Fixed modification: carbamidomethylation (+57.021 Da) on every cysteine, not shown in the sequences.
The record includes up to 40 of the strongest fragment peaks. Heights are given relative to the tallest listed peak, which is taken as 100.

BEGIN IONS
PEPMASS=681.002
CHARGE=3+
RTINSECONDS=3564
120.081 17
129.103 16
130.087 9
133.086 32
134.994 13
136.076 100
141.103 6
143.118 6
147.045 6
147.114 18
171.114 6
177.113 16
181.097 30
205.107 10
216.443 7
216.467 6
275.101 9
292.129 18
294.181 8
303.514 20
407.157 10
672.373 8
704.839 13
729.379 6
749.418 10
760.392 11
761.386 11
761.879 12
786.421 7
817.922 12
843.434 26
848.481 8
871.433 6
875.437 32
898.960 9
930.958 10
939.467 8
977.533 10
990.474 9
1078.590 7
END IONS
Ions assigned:
mz,ion
147.114,y1
294.181,y2
990.474,y8
704.839,y11++
761.386,y12++
817.922,y13++
875.437,y14++
939.467,y15++
292.129,b2
407.157,b3
129.103,y1-H2O
130.087,y1-NH3
729.379,y12-CH4SO++
843.434,y14-CH4SO++
930.958,y15-NH3++
275.101,b2-NH3
120.081,imm F
136.076,imm Y
What it could be:
- YQDLIFRDPGFM[+15.9949]TFFK (confidence 0.98)
Elemental formula: C98H137N21O25S; Calculated monoisotopic mass: 2039.9815 Da; Explained intensity: 58%; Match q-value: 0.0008; Order taken from the database: F6-D8, P9-F14

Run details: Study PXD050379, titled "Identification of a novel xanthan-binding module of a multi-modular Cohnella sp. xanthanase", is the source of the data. Sample from Cohnella sp. Conditions of this sample: strain: 56 VKM B-36720; genome: JAZDQE000000000; material: culture supernatant (secretome); extract: in-gel tryptic digest. Proteins were proteolysed with trypsin. Instrument = Q Exactive HF; fragmentation = HCD.